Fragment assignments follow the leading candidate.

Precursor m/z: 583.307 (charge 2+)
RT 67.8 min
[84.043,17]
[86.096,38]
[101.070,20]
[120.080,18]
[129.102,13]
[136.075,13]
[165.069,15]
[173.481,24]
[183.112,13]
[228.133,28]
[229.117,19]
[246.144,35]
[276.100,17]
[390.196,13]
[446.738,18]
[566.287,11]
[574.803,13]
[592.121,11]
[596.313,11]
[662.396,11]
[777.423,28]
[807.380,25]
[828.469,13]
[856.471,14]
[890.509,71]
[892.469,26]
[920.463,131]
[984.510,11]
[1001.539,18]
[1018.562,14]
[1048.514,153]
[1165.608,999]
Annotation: [(84.043, "imm(Q-NH3)"), (86.096, "imm(L/I)"), (101.070, "imm(Q)"), (120.080, "imm(F)"), (228.133, "y2-H2O"), (229.117, "y2-NH3"), (246.144, "y2"), (276.100, "b2"), (596.313, "b5-CH4SO"), (662.396, "y5"), (777.423, "y6"), (807.380, "b6"), (890.509, "y7"), (892.469, "a7"), (920.463, "b7"), (1001.539, "y8-NH3"), (1018.562, "y8"), (1048.514, "b8")]
Assignment: M(ox)QLDRFIQV (confidence 99%)
Mods: oxidation on M1
Theoretical neutral mass: 1164.5961 Da
Matched intensity: 37%
Bonds covered: 7 of 8
Protein match: Peflin (PEF1, Q9UBV8)
Location: 238-246
Protein's organism: Homo sapiens
Precursor neutral mass: 1164.599 Da
Order not shown by the fragments: R5-F6

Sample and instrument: Sample: Homo sapiens. Protease digestion: not performed. The instrument in this experiment was Orbitrap Fusion.